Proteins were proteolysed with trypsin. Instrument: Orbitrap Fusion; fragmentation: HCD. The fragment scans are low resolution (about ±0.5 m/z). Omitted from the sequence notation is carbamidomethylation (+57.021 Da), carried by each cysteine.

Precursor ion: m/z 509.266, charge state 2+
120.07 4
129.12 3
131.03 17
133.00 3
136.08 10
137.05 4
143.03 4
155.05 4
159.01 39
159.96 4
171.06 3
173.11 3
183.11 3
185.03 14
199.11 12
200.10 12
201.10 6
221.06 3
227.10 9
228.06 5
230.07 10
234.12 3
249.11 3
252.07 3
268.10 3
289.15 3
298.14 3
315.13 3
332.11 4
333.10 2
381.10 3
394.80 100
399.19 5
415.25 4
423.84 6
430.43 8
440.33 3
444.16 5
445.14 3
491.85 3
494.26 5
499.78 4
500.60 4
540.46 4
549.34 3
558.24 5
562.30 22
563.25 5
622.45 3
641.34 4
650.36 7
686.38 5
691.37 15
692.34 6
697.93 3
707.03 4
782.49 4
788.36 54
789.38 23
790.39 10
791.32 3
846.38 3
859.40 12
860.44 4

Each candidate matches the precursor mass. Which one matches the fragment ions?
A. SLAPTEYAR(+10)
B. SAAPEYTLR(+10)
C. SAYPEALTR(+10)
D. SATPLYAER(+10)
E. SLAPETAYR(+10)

Final answer: B, SAAPEYTLR(+10).

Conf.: confident, 99%
Marked peaks: 131.03 [a2] | 136.08 [imm(Y)] | 159.01 [b2] | 185.03 [y1] | 230.07 [b3] | 298.14 [y2] | 394.80 [y6(2+)] | 399.19 [y3] | 430.43 [y7(2+)] | 562.30 [y4] | 563.25 [y4 M+1] | 691.37 [y5] | 788.36 [y6] | 789.38 [y6 M+1] | 859.40 [y7] | 860.44 [y7 M+1]